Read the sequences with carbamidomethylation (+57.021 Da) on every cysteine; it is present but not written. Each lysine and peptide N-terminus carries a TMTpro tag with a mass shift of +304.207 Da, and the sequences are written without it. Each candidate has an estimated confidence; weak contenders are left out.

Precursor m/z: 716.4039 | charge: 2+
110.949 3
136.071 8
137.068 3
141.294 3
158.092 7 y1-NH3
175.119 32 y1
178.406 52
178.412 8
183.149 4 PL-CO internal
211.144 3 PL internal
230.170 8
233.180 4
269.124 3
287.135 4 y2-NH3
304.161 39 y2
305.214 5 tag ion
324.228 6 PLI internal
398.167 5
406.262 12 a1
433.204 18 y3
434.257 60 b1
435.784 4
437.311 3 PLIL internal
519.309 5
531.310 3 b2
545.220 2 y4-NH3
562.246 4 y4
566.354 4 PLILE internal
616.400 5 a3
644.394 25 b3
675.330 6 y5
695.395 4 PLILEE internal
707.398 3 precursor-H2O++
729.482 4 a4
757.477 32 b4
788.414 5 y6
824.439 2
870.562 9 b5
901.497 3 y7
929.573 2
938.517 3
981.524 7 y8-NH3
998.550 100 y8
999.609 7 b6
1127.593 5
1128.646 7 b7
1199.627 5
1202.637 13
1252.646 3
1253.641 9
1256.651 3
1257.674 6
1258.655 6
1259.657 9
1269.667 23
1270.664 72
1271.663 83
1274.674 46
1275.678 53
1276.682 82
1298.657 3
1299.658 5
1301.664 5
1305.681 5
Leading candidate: EPLILEEER
Assignment confidence: 0.99
Mods: only the fixed ones; Formula: C57[13C]7H107N13[15N]2O21; Matched intensity: 44%; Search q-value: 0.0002; Protein's organism: Homo sapiens; Measured neutral mass: 1430.793 Da

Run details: Organism: Homo sapiens. Digestion enzyme: trypsin. The peptide ions were fragmented by HCD; the mass spectrometer was Orbitrap Fusion Lumos.